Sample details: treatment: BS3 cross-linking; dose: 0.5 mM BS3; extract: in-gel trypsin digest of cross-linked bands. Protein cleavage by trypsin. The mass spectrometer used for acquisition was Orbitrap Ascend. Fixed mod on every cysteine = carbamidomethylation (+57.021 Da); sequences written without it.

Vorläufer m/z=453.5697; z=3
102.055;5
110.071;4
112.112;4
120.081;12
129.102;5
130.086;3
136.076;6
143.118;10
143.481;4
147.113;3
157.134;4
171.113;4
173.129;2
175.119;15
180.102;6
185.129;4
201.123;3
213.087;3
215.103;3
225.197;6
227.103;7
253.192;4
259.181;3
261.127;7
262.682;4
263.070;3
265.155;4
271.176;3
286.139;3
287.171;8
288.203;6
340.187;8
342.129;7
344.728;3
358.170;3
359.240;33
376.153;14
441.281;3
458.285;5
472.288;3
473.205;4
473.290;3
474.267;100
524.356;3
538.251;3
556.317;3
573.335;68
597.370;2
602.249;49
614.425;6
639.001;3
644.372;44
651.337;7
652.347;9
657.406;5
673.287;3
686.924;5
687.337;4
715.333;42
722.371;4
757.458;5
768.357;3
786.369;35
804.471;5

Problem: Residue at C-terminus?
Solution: Arginine (R)

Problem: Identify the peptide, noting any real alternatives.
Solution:
1) LM(+15.99)DPELAVDALR (confidence 0.99)

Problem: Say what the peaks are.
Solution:
mz,ion
102.055,imm. E
143.118,internal-AV-CO
157.134,internal-LA-CO
171.113,internal-AV
175.119,y1
185.129,internal-LA
213.087,internal-DP
215.103,internal-VD
227.103,internal-PE
261.127,b2
263.070,internal-M(+15.99)D
271.176,y2-NH3
286.139,internal-AVD
287.171,y5++
288.203,y2
340.187,internal-PEL
342.129,internal-DPE
359.240,y3
376.153,b3
473.205,b4
474.267,y4
538.251,b5-CH4SO
573.335,y5
602.249,b5
644.372,y6
651.337,b6-CH4SO
687.337,a6
715.333,b6
722.371,b7-CH4SO
757.458,y7
768.357,b7-H2O
786.369,b7

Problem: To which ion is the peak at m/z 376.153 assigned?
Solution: m/z 376.153 is labelled b3, which refers to the first 3 residues (LMD), charge 1+.

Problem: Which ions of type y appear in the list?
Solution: y1, y2, y3, y4, y5, y6 and y7.

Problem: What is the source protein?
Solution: Condensin complex subunit 1 (dpy-28, Q9U2M1), residues 883 to 894.

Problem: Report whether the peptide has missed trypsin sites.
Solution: Zero missed sites.